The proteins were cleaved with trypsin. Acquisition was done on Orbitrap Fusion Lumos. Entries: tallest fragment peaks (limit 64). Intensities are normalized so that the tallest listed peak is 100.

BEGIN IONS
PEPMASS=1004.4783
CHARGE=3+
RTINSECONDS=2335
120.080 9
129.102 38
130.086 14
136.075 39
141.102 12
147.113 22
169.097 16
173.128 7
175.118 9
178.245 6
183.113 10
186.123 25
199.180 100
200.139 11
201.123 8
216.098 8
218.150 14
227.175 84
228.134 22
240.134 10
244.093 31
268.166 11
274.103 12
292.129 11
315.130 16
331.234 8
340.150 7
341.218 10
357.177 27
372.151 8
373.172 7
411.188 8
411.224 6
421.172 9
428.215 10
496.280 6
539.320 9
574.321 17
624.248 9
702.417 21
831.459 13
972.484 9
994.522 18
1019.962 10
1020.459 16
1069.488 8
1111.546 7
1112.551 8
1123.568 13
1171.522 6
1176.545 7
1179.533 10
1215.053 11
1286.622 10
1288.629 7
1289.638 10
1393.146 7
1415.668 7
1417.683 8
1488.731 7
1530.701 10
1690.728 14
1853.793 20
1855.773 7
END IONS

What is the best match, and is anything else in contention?
* LLLNEAGYVK(+57.02)YC(+57.02)DEYEYEKNEIAK (prob. 90%)

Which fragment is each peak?
147.113: y1 +K, 218.150: y2 +A, 331.234: y3 +I, 574.321: y5 +NE, 702.417: y6 +K, 831.459: y7 +E, 994.522: y8 +Y, 1123.568: y9 +E, 1286.622: y10 +Y, 1415.668: y11 +E, 1530.701: y12 +D, 1690.728: y13 +C(+57.02), 1853.793: y14 +Y, 1019.962: y15^2 +K(+57.02), 1069.488: y16^2 +V, 1179.533: y18^2 +GY, 1215.053: y19^2 +A, 1393.146: y22^2 +LNE, 227.175: b2 +LL, 129.102: y1-18, 130.086: y1-17, 200.139: y2-18, 201.123: y2-17, 199.180: a2, 216.098: internal NE-28, 228.134: internal LN, 244.093: internal NE, 292.129: internal AGY, 315.130: internal NEA, 341.218: internal LLN, 357.177: internal LNE, 372.151: internal NEAG, 421.172: internal EAGY, 428.215: internal LNEA, 624.248: internal K(+57.02)YC(+57.02)D, 136.075: imm(Y), 1020.459: y15^2+i

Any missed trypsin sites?
The chain stayed uncut after K19, which makes 1.